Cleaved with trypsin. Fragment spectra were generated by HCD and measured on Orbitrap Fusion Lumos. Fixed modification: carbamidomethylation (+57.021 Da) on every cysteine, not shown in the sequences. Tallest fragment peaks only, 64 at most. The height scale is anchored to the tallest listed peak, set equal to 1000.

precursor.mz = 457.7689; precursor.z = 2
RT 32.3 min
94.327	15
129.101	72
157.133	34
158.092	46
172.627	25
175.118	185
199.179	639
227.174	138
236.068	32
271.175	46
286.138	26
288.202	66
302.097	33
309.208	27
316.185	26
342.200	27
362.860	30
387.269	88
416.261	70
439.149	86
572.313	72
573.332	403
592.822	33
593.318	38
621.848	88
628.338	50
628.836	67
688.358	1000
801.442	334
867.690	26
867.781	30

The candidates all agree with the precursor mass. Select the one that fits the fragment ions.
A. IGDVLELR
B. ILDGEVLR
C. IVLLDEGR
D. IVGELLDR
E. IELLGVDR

The answer is ILDGEVLR, option B. Matched b and y ion counts: 4 for A, 8 for B, 2 for C, 2 for D and 2 for E.

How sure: 0.99
Marked peaks: y1-NH3 = 158.092, y1 = 175.118, a2 = 199.179, b2 = 227.174, y2-NH3 = 271.175, LDG internal = 286.138, y2 = 288.202, DGE internal = 302.097, b3 = 342.200, y3 = 387.269, y5 = 573.332, y6 = 688.358, y7 = 801.442